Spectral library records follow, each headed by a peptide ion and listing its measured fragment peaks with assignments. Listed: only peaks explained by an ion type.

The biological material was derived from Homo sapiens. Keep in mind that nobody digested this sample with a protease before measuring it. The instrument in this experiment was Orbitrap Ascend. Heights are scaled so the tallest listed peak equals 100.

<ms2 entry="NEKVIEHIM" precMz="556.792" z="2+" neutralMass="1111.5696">
<peaks>
<Peak mz="110.07" relInt="10" assignment="imm. H"/>
<Peak mz="150.06" relInt="2" assignment="y1"/>
<Peak mz="216.10" relInt="8" assignment="a2"/>
<Peak mz="223.16" relInt="2" assignment="int(HI-CO)"/>
<Peak mz="226.08" relInt="5" assignment="b2-H2O"/>
<Peak mz="244.09" relInt="5" assignment="b2"/>
<Peak mz="251.15" relInt="2" assignment="int(HI)"/>
<Peak mz="263.14" relInt="8" assignment="y2"/>
<Peak mz="267.11" relInt="3" assignment="int(EH)"/>
<Peak mz="355.16" relInt="3" assignment="b3-NH3"/>
<Peak mz="380.19" relInt="6" assignment="int(IEH)"/>
<Peak mz="400.20" relInt="7" assignment="y3"/>
<Peak mz="453.25" relInt="3" assignment="b4-H2O"/>
<Peak mz="454.23" relInt="2" assignment="b4-NH3"/>
<Peak mz="471.26" relInt="8" assignment="b4"/>
<Peak mz="479.26" relInt="5" assignment="int(VIEH)"/>
<Peak mz="490.77" relInt="4" assignment="y8-H2O++"/>
<Peak mz="493.28" relInt="3" assignment="int(IEHI)"/>
<Peak mz="499.77" relInt="4" assignment="y8++"/>
<Peak mz="529.24" relInt="4" assignment="y4"/>
<Peak mz="584.34" relInt="2" assignment="b5"/>
<Peak mz="642.33" relInt="15" assignment="y5"/>
<Peak mz="713.38" relInt="16" assignment="b6"/>
<Peak mz="741.39" relInt="17" assignment="y6"/>
<Peak mz="822.45" relInt="12" assignment="a7"/>
<Peak mz="833.42" relInt="13" assignment="b7-NH3"/>
<Peak mz="850.44" relInt="100" assignment="b7"/>
<Peak mz="869.49" relInt="26" assignment="y7"/>
<Peak mz="935.53" relInt="8" assignment="a8"/>
<Peak mz="963.52" relInt="14" assignment="b8"/>
<Peak mz="998.53" relInt="2" assignment="y8"/>
<Peak mz="1112.58" relInt="83" assignment="parent"/>
</peaks>
</ms2>
Confidence: very strong, 99%

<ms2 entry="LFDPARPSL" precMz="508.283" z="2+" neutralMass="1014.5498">
<peaks>
<Peak mz="120.08" relInt="44" assignment="imm. F"/>
<Peak mz="132.10" relInt="4" assignment="y1"/>
<Peak mz="201.12" relInt="3" assignment="y2-H2O"/>
<Peak mz="213.09" relInt="2" assignment="int(DP)"/>
<Peak mz="219.13" relInt="3" assignment="y2"/>
<Peak mz="233.16" relInt="36" assignment="a2"/>
<Peak mz="261.16" relInt="8" assignment="b2"/>
<Peak mz="376.19" relInt="10" assignment="b3"/>
<Peak mz="472.29" relInt="3" assignment="y4"/>
<Peak mz="543.33" relInt="7" assignment="y5"/>
<Peak mz="640.38" relInt="100" assignment="y6"/>
<Peak mz="755.41" relInt="28" assignment="y7"/>
<Peak mz="902.48" relInt="13" assignment="y8"/>
</peaks>
</ms2>
Confidence: very strong, 99%